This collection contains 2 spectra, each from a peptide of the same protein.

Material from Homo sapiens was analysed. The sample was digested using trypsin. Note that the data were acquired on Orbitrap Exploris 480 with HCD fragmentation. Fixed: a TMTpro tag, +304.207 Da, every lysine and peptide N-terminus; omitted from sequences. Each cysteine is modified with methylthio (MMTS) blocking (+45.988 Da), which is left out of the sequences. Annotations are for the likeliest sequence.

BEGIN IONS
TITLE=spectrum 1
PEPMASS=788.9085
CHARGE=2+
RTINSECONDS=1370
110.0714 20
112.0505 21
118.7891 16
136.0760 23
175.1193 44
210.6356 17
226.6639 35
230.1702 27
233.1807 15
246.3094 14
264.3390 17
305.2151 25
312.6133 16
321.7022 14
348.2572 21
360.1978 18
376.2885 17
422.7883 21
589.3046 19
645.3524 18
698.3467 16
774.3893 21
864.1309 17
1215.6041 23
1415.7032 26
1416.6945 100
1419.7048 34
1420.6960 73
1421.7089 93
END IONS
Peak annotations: 175.1193 is y1 | 360.1978 is y3 | 589.3046 is y5 | 1215.6041 is y11 | 645.3524 is b4 | 774.3893 is b5 | 305.2151 is tag ion
Assignment: GGPEETITQQGR (0.99)

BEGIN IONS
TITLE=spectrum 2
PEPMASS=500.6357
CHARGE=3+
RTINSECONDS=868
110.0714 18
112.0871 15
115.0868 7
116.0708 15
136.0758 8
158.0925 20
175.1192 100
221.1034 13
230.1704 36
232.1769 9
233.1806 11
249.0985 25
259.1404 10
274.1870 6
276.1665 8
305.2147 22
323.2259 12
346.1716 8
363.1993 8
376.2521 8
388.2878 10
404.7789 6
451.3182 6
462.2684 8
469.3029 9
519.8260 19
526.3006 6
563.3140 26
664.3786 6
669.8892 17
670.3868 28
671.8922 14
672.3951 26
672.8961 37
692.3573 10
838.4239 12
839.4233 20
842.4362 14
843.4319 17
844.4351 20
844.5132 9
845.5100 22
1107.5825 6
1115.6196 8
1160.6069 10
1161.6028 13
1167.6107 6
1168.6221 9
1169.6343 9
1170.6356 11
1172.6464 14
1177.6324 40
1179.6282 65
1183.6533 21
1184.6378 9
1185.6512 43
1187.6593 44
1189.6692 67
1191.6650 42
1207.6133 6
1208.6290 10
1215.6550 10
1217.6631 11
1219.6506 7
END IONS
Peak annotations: 175.1192 is y1 | 276.1665 is y2 | 363.1993 is y3 | 462.2684 is y4 | 563.3140 is y5 | 692.3573 is y6 | 376.2521 is b1 | 404.7789 is b2^2 | 469.3029 is b3^2 | 519.8260 is b4^2 | 158.0925 is y1-NH3 | 259.1404 is y2-NH3 | 346.1716 is y3-NH3 | 112.0871 is Imm-R-NH3 | 305.2147 is tag ion
Assignment: AKETVSTR (0.99)

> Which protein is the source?
Specifically androgen-regulated gene protein (SARG, Q9BW04).

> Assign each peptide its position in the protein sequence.
GGPEETITQQGR (95-106), AKETVSTR (251-258).

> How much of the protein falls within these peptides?
In residues: 20 of 601, or 3%.